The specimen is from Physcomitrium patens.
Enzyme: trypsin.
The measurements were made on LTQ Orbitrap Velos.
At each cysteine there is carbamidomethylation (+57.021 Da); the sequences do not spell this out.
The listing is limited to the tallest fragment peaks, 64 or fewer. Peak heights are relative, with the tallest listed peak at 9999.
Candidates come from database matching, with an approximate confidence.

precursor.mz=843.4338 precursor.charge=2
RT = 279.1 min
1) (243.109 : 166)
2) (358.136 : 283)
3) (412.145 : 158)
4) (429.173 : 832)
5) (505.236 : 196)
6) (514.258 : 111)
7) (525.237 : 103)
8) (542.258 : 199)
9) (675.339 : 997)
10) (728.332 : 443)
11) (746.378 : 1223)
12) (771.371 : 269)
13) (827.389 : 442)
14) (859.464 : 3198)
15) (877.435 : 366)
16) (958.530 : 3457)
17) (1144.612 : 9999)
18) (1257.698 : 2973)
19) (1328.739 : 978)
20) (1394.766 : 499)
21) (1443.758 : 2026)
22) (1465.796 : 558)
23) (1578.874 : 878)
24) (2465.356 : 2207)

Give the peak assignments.
505.236 = y5, 675.339 = y7, 746.378 = y8, 859.464 = y9, 958.530 = y10, 1144.612 = y11, 1257.698 = y12, 1328.739 = y13, 1443.758 = y14, 243.109 = b2, 358.136 = b3, 429.173 = b4, 542.258 = b5, 728.332 = b6, 412.145 = b4-NH3, 514.258 = a5

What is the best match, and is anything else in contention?
NQDAIWVLAGISGEGR [confident, 99%]

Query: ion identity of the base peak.
The peak at m/z 1144.612 is assigned to y11, which represents the last 11 residues (WVLAGISGEGR), charge 1+.